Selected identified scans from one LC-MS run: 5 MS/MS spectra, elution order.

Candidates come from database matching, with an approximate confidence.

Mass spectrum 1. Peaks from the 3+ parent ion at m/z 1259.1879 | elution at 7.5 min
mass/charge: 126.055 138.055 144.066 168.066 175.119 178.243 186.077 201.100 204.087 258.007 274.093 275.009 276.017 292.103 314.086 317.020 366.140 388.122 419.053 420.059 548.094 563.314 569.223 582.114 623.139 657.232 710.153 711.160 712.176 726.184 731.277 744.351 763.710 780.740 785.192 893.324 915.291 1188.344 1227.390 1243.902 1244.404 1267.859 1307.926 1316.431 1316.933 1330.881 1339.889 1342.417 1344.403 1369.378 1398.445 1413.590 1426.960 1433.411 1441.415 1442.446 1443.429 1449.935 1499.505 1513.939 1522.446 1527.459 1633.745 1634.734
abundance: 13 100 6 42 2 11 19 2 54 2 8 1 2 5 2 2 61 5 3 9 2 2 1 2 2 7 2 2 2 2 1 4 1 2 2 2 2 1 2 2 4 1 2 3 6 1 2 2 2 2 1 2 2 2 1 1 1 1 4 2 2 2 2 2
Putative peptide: YKNNSDISSTR carrying about 2491 Da of N-glycan of unsettled composition, 90%
Ion assignments: y1 at 175.119 | y5 at 563.314 | HexNAc fragment at 138.055 | HexNAc fragment at 144.066 | HexNAc-2H2O at 168.066 | HexNAc-H2O at 186.077 | HexNAc at 204.087 | NeuAc-H2O at 274.093 | NeuAc at 292.103 | HexHexNAc at 366.140 | HexHexNAcNeuAc at 657.232 | Y1^2 at 744.351 | Y1+Fuc at 1633.745

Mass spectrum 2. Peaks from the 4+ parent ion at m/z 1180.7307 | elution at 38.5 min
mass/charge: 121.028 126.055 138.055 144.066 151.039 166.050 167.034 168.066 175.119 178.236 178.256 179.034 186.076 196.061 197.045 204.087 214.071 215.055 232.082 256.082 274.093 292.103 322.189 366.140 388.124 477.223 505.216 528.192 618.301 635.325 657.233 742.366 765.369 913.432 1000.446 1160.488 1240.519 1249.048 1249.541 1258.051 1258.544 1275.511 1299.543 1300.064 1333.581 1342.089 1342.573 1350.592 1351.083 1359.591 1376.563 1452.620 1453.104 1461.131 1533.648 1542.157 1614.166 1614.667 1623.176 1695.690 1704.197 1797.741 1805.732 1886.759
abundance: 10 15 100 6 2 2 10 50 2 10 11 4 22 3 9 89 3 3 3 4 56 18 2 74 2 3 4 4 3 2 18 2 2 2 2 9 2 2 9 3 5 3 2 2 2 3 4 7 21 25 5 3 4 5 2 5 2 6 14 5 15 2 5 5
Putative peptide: QQQHLFGSNVTDC(cam)SGNFC(cam)LFR with an N-glycan of composition HexNAc4Hex5NeuAc2 (+2204.772 Da); the site is not settled, 90%
Ion assignments: y1 at 175.119 | y2 at 322.189 | y5 at 742.366 | y7 at 913.432 | y9 at 1160.488 | y10 at 1275.511 | y11 at 1376.563 | b5 at 635.325 | b4-17 at 505.216 | b5-17 at 618.301 | b6-17 at 765.369 | HexNAc fragment at 138.055 | HexNAc fragment at 144.066 | HexNAc-2H2O at 168.066 | HexNAc-H2O at 186.076 | HexNAc at 204.087 | NeuAc-H2O at 274.093 | NeuAc at 292.103 | HexHexNAc at 366.140 | Hex2HexNAc at 528.192 | HexHexNAcNeuAc at 657.233 | Y0^2 at 1258.051 | Y1^2 at 1359.591 | Y2^2 at 1461.131 | Y3^2 at 1542.157 | Y4^2 at 1623.176 | Y5^2 at 1704.197 | Y0^2 M+1 at 1258.544

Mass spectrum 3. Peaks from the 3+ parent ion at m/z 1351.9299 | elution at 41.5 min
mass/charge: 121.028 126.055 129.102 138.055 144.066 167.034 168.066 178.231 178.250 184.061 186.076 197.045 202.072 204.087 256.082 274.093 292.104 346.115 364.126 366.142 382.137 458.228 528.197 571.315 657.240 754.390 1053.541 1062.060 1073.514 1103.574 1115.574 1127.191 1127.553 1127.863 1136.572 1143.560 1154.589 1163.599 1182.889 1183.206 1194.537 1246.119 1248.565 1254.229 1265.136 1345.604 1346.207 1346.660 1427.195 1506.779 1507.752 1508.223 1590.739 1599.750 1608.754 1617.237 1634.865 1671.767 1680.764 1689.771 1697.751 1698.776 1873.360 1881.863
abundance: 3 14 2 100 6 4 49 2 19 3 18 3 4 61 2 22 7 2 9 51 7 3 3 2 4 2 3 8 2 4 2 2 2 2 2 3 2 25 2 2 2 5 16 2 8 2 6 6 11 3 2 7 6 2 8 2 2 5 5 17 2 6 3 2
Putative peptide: VDKDLQSLEDILHQVENK, glycosylated (about 1931 Da of glycan, composition uncertain), 90%
Ion assignments: y6 at 754.390 | b4 at 458.228 | b5 at 571.315 | b10 at 1143.560 | b13 at 1506.779 | b14 at 1634.865 | y1-18 at 129.102 | a10 at 1115.574 | HexNAc fragment at 138.055 | HexNAc fragment at 144.066 | HexNAc-2H2O at 168.066 | HexNAc-H2O at 186.076 | HexNAc at 204.087 | HexHexNAc at 366.142 | Hex2HexNAc at 528.197 | Y0^2 at 1062.060 | Y1^2 at 1163.599 | Y2^2 at 1265.136 | Y4^2 at 1427.195 | Y5^2 at 1508.223

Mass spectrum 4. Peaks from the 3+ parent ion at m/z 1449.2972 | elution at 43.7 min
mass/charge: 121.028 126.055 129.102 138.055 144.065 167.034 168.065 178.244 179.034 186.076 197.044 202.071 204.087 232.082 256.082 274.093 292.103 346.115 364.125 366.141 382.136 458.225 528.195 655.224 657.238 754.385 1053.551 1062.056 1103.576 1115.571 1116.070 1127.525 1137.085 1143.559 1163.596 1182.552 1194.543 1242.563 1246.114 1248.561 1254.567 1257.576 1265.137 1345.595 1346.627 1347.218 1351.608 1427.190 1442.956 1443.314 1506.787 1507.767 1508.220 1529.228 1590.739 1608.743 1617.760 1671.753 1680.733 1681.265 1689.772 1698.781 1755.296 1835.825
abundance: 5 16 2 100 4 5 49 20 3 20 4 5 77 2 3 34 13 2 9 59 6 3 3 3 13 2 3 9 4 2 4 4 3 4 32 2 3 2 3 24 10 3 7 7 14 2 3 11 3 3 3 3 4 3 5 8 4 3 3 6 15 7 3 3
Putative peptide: VDKDLQSLEDILHQVENK plus an N-glycan near 2223 Da; its composition is open, 90%
Ion assignments: y6 at 754.385 | b4 at 458.225 | b10 at 1143.559 | b13 at 1506.787 | y1-18 at 129.102 | HexNAc fragment at 138.055 | HexNAc fragment at 144.065 | HexNAc-2H2O at 168.065 | HexNAc-H2O at 186.076 | HexNAc at 204.087 | HexHexNAc at 366.141 | Hex2HexNAc at 528.195 | Y0^2 at 1062.056 | Y1^2 at 1163.596 | Y2^2 at 1265.137 | Y4^2 at 1427.190 | Y5^2 at 1508.220

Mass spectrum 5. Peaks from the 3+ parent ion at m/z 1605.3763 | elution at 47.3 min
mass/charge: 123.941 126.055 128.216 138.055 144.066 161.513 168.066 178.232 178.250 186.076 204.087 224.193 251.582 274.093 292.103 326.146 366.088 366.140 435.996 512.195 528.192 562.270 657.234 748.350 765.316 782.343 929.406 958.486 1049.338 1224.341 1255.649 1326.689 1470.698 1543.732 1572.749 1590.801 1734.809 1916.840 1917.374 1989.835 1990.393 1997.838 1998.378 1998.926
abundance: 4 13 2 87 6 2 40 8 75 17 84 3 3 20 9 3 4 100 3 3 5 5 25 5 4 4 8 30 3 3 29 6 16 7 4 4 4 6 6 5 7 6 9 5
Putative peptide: NPNNDQVFPNGTLAPSIPIWGGSWR with an N-glycan of about 2077 Da, composition not settled, 90%
Ion assignments: y5 at 562.270 | y6 at 748.350 | y8 at 958.486 | y11 at 1255.649 | y12 at 1326.689 | b3 at 326.146 | b7 at 782.343 | b8 at 929.406 | b7-17 at 765.316 | HexNAc fragment at 138.055 | HexNAc fragment at 144.066 | HexNAc-2H2O at 168.066 | HexNAc-H2O at 186.076 | HexNAc at 204.087 | HexHexNAc at 366.140 | HexHexNAcFuc at 512.195 | Hex2HexNAc at 528.192 | Y1^2 at 1470.698 | Y1+Fuc^2 at 1543.732

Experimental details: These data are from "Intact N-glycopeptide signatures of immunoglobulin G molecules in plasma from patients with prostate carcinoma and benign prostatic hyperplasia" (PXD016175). Taxon: Homo sapiens. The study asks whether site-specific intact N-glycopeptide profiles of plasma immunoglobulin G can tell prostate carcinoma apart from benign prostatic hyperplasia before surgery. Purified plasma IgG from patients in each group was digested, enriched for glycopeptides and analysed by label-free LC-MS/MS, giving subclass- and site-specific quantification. The sample: material: blood plasma, purified IgG; clinical group: prostate carcinoma; extract: HILIC N-glycopeptide enrichment. Proteins were cut into peptides with trypsin. For these measurements the instrument was Orbitrap Fusion Lumos and fragmentation was done by HCD.